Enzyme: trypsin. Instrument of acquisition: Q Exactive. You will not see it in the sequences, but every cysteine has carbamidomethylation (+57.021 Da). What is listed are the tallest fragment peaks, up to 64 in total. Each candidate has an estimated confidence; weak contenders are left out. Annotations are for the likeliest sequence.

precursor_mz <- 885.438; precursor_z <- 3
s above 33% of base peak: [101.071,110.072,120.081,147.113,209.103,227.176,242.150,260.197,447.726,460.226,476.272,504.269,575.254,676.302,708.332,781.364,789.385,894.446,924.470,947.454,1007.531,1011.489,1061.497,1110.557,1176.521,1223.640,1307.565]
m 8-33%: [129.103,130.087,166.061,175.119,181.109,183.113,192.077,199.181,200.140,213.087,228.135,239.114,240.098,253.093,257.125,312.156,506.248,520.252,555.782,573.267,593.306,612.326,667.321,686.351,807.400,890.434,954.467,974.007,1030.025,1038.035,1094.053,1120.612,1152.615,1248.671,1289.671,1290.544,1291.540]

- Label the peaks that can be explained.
  175.119	y1+ +R
460.226	y4+ +NNG
575.254	y5+ +D
676.302	y6+ +T
789.385	y7+ +L
890.434	y8+ +T
947.454	y9+ +G
1061.497	y10+ +N
1176.521	y11+ +D
1307.565	y12+ +M
209.103	b2+ +AH
520.252	b5+ +PDV
667.321	b6+ +F
781.364	b7+ +N
894.446	b8+ +I
447.726	b8++
1007.531	b9+ +L
504.269	b9++
1120.612	b10+ +L
1248.671	b11+ +Q
1290.544	y12-NH3+
181.109	a2+
199.181	internal-IL-CO
200.140	internal-NI-CO
213.087	internal-PD
227.176	internal-IL
228.135	internal-NI
242.150	internal-LQ
312.156	internal-PDV
573.267	internal-PDVFN
686.351	internal-PDVFNI
101.071	immonium Q
110.072	immonium H
120.081	immonium F
1291.540	y12-NH3+ iso1

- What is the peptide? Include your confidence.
  AHPDVFNILLQVMDNGTLTDNNGR, 0.99
Looks chimeric with: VLDHQDVFGVLLQQVGTTGEIHDYTALISELK (4+), giving y1+ 147.113, y2+ 260.197, y4+ 476.272, b5+ 593.306, b6+ 708.332, b7+ 807.400, b8+ 954.467, b9+ 1011.489, b10+ 1110.557, y10+ 1152.615, b11+ 1223.640, y11+ 1289.671